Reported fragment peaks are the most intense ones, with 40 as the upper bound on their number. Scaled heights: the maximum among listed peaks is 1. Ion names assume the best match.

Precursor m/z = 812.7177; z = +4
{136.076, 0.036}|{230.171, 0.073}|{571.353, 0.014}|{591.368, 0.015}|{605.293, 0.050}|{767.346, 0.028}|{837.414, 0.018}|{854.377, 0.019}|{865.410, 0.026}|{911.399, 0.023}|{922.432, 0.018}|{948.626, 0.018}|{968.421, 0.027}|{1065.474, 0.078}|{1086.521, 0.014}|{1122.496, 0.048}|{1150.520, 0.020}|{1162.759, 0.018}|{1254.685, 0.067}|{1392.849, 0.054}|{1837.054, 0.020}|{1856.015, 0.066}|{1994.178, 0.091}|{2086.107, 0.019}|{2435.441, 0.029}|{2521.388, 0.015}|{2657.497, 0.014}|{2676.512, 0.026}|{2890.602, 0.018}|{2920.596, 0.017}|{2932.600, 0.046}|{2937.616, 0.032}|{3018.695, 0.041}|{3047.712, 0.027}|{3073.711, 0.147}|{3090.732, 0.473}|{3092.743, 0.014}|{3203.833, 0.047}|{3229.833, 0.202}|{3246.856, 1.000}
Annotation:
591.368 → y3 +NTK(tmt)
948.626 → y4 +K(tmt)
1162.759 → y6 +TI
1392.849 → y8 +TE
1994.178 → y11 +K(tmt)ED
571.353 → b3 +(tmt)-QGR
1254.685 → b9
1856.015 → b12 +K(tmt)ED
2086.107 → b14 +TE
2657.497 → b17 +TIK(tmt)
230.171 → intact tag
Top candidate: (tmt)-QGRPVVIC(cam)DK(tmt)EDTETIK(tmt)NTK(tmt)
Match confidence: very likely
Elemental formula: C129[13C]16H247N33[15N]4O43S
Calculated mass: 3246.8417 Da
Mass error: -0.0 ppm
Matched intensity: 15%
Source protein: Glutamine--fructose-6-phosphate aminotransferase [isomerizing] 1 (GFPT1, Q06210)
Species: Homo sapiens
Neutral mass: 3246.842 Da
Order taken from the database: Q1-R3, P4-D9, K10-D12, T13-E14, T15-I16, N18-K20

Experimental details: The sample derives from Homo sapiens. Proteolysis was carried out with trypsin. For these measurements the instrument was Q Exactive HF-X. The software merged each recognised isotope cluster into one peak at charge 1.